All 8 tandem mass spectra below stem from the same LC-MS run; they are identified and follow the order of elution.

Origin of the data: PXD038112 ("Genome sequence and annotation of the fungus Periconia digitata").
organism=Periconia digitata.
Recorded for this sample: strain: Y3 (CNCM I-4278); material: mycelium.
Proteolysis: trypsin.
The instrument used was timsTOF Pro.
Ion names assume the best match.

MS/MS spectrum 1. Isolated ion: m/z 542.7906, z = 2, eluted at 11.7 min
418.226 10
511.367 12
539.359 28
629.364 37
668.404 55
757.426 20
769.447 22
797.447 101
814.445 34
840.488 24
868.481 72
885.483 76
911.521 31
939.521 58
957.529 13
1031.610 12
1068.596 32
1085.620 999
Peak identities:
y7	629.364
y8 +Q	757.426
y9 +G	814.445
y10 +A	885.483
Peptide: AQAGQGGIGGIR [0.90]
PTMs: none
Mass error: -10.9 ppm
Bond coverage: 4 of 11
Species: Periconia digitata
Measured neutral mass: 1083.567 Da

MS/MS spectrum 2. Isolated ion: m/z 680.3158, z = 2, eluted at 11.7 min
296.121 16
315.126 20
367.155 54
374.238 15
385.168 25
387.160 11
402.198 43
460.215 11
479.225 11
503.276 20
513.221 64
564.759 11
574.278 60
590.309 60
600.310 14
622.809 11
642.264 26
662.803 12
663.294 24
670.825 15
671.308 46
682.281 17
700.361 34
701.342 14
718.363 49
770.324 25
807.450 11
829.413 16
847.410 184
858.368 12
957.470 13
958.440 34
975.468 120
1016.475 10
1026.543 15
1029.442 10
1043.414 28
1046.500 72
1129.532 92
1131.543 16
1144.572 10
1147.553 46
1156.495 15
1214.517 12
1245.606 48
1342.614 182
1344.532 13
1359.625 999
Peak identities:
y4	374.238
y5 +E	503.276
y6 +S	590.309
y7 +Q	718.363
y8 +E	847.410
y9 +Q	975.468
y10 +A	1046.500
y11 +T	1147.553
y11++	574.278
y12++ +P	622.809
b4	385.168
b5 +Q	513.221
b6 +E	642.264
b7 +Q	770.324
b10 +SEG	1043.414
b11 +L	1156.495
y7-H2O	700.361
y7-NH3	701.342
y8-H2O	829.413
y9-H2O	957.470
y9-NH3	958.440
y9-H2O++	479.225
y11-H2O	1129.532
b3-H2O	296.121
b4-H2O	367.155
parent-H2O++	671.308
parent	1359.625
Peptide: DPTAQEQSEGLGK [0.99]
PTMs: none
Mass error: -10.5 ppm
Bond coverage: 11 of 12
Species: Periconia digitata
Measured neutral mass: 1358.617 Da

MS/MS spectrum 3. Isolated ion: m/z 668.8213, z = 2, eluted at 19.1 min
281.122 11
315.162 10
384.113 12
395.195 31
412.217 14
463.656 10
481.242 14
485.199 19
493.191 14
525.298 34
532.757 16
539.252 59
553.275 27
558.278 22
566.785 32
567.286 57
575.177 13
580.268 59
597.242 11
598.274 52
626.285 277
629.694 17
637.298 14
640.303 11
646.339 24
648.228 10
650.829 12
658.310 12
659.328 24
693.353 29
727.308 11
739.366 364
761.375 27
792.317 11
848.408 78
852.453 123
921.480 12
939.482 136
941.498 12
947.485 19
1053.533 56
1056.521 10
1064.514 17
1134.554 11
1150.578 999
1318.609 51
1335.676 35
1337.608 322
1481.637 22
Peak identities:
y4	539.252
y5 +S	626.285
y6 +I	739.366
y7 +I	852.453
y8 +S	939.482
y9 +N	1053.533
y10 +P	1150.578
y11++ +E	640.303
b5	485.199
b6 +I	598.274
y8-H2O	921.480
y10-H2O++	566.785
y10-NH3++	567.286
b6-H2O	580.268
b7-H2O	693.353
internal NSI	315.162
internal PNSI	412.217
internal PNSII	525.298
Peptide: GEPNSIISSYNR [0.99]
PTMs: none
Mass error: -10.4 ppm
Bond coverage: 8 of 11
Species: Periconia digitata
Measured neutral mass: 1335.628 Da

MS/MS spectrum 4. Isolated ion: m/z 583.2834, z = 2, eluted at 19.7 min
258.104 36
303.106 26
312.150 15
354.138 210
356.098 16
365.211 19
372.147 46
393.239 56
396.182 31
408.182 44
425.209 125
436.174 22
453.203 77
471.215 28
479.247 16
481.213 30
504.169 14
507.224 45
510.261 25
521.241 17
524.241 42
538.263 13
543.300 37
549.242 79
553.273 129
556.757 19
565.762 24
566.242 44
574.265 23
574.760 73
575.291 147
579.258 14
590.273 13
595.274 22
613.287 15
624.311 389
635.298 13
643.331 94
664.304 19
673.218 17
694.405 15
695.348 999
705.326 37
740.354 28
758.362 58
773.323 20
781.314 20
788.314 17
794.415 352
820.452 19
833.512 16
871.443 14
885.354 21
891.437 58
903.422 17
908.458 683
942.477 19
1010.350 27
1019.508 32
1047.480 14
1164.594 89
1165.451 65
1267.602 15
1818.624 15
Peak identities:
y4	553.273
y5 +A	624.311
y6 +A	695.348
y7 +V	794.415
y8 +N	908.458
b2 +EQ	258.104
b3 +N	372.147
b4 +V	471.215
b6 +AA	613.287
b7 +C[+57.0215]	773.323
y8-NH3	891.437
b3-H2O	354.138
b4-H2O	453.203
b5-H2O	524.241
b6-H2O	595.274
Peptide: EQNVAAC[+57.0215]FVK [0.99]
PTMs: carbamidomethylation on C7
Mass error: -6.4 ppm
Bond coverage: 6 of 9
Species: Periconia digitata
Measured neutral mass: 1164.552 Da

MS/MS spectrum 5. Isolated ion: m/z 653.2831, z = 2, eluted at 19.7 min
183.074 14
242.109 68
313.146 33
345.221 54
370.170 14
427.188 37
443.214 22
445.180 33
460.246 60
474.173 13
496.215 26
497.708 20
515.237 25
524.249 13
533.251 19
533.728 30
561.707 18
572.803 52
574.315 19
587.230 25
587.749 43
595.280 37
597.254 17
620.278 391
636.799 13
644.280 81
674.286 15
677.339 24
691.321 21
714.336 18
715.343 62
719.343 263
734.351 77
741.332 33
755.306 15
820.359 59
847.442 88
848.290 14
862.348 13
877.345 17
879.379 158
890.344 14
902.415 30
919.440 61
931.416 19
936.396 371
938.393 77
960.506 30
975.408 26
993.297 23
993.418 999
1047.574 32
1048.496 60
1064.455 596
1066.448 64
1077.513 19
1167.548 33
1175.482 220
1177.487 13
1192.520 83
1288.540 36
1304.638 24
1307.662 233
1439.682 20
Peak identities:
y3 +GIR	345.221
y4 +D	460.246
y5 +C[+57.0215]	620.278
y6 +V	719.343
y7 +C[+57.0215]	879.379
y8 +G	936.396
y9 +G	993.418
y10 +A	1064.455
y11 +Q	1192.520
b2 +[+42.0106]-AQ	242.109
b3 +A	313.146
b4 +G	370.170
b5 +G	427.188
b6 +C[+57.0215]	587.230
y4-NH3	443.214
y7-NH3	862.348
y9-H2O	975.408
y11-NH3	1175.482
y11-H2O++	587.749
parent-H2O++	644.280
Peptide: [+42.0106]-AQAGGC[+57.0215]VC[+57.0215]DGIR [0.99]
PTMs: acetylation on the N-terminus, carbamidomethylation on C6 and carbamidomethylation on C8
Mass error: -6.5 ppm
Bond coverage: 9 of 11
Species: Periconia digitata
Measured neutral mass: 1304.552 Da

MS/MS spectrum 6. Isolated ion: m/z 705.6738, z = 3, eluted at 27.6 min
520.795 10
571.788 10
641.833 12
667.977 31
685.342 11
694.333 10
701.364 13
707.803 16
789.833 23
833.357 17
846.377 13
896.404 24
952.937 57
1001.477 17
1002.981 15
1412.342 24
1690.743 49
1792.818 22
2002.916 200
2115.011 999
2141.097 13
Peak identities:
y9	833.357
y14++	707.803
y16 +LY	1690.743
y17++ +T	896.404
y18++ +L	952.937
y19++ +P	1001.477
y19+++	667.977
b11++	641.833
b12++ +S	685.342
parent	2115.011
Peptide: LPLTLYESVHESGPGESGDK [0.90]
PTMs: none
Mass error: -8.1 ppm
Bond coverage: 7 of 19
Species: Periconia digitata
Measured neutral mass: 2114.000 Da

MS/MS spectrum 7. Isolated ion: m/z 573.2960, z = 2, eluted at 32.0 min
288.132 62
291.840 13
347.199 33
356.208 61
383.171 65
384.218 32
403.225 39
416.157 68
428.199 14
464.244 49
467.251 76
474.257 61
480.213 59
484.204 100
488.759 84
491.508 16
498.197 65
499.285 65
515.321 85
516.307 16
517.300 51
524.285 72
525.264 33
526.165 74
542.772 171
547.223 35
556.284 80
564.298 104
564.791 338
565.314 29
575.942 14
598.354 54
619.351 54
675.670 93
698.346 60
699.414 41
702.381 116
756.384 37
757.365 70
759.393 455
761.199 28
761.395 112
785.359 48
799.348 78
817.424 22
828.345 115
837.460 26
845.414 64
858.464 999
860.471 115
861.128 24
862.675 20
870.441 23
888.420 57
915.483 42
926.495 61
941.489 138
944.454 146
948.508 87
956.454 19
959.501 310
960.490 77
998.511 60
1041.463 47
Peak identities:
y3 +LDR	403.225
y4 +I	516.307
y6 +AD	702.381
y7 +G	759.393
y8 +V	858.464
y9 +T	959.501
b2 +WT	288.132
y4-NH3	499.285
y9-H2O	941.489
parent-H2O++	564.298
parent-NH3++	564.791
Peptide: WTVGADILDR [0.99]
PTMs: none
Mass error: -8.9 ppm
Bond coverage: 6 of 9
Species: Periconia digitata
Measured neutral mass: 1144.577 Da

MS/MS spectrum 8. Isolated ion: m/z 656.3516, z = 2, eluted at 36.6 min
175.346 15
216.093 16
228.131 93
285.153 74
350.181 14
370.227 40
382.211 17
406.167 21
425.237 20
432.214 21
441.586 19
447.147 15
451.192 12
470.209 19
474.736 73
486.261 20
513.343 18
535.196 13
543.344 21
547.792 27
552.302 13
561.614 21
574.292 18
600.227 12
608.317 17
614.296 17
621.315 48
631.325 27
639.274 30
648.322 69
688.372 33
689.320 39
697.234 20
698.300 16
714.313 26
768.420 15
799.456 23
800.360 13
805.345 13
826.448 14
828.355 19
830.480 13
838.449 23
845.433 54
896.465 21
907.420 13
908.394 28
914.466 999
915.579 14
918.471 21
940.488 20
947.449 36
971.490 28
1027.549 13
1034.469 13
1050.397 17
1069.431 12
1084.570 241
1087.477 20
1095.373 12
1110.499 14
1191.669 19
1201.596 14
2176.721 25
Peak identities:
y5	688.372
y7 +PE	914.466
y8 +I	1027.549
y9 +G	1084.570
b2 +NL	228.131
b3 +G	285.153
Peptide: NLGIPEDLVWR [0.90]
PTMs: none
Mass error: -7.3 ppm
Bond coverage: 4 of 10
Species: Periconia digitata
Measured neutral mass: 1310.689 Da